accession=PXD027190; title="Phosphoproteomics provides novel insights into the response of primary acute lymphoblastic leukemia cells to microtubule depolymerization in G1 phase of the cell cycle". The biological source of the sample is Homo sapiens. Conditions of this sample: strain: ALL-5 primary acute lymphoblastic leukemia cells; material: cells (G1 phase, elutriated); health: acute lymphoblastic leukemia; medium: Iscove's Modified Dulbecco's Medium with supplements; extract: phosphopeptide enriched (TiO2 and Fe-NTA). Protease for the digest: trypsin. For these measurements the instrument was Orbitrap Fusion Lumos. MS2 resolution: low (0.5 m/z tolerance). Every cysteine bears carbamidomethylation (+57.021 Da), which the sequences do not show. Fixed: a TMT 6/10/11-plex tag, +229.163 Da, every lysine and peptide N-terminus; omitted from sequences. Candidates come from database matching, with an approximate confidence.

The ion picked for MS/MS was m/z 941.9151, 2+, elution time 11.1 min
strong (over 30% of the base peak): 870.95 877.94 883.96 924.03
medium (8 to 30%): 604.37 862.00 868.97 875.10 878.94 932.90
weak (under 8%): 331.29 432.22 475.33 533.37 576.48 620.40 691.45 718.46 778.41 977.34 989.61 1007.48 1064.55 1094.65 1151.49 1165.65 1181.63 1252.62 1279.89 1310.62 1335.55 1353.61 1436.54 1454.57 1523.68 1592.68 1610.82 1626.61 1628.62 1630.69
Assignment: TGSESSQTGTSTTS(+79.97)SR - tentative, 50%; or TGSESSQTGTSTTSS(+79.97)R - speculative, 30%; or TGSESSQTGTSTT(+79.97)SSR - speculative, 15%
Species: Homo sapiens; Observed mass: 1881.816 Da
Assigned peaks for the leading candidate:
475.33,b3
604.37,b4
691.45,b5
1064.55,b9
1165.65,b10
1252.62,b11
1353.61,b12
432.22,y4-H3PO4
533.37,y5-H3PO4
620.40,y6-H3PO4
1094.65,y11-H3PO4
1181.63,y12-H3PO4
1310.62,y13-H3PO4
1523.68,b14-H3PO4
1610.82,b15-H3PO4
576.48,a4
932.90,precursor-H2O++